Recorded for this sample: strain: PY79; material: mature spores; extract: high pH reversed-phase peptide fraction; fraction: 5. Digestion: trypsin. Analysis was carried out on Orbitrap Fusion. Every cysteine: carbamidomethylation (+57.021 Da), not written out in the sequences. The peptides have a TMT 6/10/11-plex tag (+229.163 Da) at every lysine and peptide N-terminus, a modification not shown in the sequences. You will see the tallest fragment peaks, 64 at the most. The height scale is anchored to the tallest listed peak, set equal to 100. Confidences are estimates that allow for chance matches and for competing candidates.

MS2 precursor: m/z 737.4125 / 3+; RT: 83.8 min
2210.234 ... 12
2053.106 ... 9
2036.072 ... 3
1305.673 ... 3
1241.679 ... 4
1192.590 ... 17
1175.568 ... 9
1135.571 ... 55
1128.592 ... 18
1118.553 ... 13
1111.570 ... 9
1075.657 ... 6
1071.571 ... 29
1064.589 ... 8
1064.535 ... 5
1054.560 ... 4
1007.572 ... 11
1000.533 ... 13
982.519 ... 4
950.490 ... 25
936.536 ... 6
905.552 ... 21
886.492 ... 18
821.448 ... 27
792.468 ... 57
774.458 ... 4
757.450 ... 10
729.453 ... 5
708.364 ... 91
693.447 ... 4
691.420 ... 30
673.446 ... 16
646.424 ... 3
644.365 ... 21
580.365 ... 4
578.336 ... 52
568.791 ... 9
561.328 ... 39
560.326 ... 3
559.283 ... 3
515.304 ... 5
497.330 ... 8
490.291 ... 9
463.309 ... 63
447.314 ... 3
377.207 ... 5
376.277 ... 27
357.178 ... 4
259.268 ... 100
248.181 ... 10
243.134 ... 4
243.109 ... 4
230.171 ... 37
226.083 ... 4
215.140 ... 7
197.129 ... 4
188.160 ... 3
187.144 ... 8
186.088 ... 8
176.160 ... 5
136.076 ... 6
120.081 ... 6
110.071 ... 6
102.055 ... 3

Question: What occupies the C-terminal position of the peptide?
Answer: K (lysine).

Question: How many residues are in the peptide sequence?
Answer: It has 16 residues.

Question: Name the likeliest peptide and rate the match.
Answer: {"M(+15.99)LAM(+15.99)LENAGLITLDSK": 0.99}

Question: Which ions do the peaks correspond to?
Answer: b4 708.364, y2 463.309, y5 792.468, b8 1135.571, y3 578.336, b3 561.328, whole tag 230.171, y4 691.420, b8-CH4SO 1071.571, y1 376.277, b5 821.448, b6 950.490, y6 905.552, b4-CH4SO 644.365, b9-CH4SO 1128.592, b6-CH4SO 886.492, b9 1192.590, b8-NH3 1118.553, b7-CH4SO 1000.533, prec 2210.234, b5-CH4SO 757.450, b2 490.291, b9-NH3 1175.568, int. IT-CO 187.144, int. NA 186.088, b3-CH4SO 497.330, int. IT 215.140, y8 1075.657, b1 377.207, b7 1064.535, int. IT-H2O 197.129, b10-CH4SO 1241.679, y5-H2O 774.458, int. LE 243.134, int. NAG 243.109, int. LEN 357.178, y3-H2O 560.326, E immonium 102.055, b10 1305.673

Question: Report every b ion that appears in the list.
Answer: b1, b2, b3, b4, b5, b6, b7, b8, b9 and b10.

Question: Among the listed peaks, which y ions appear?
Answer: y1, y2, y3, y4, y5, y6 and y8.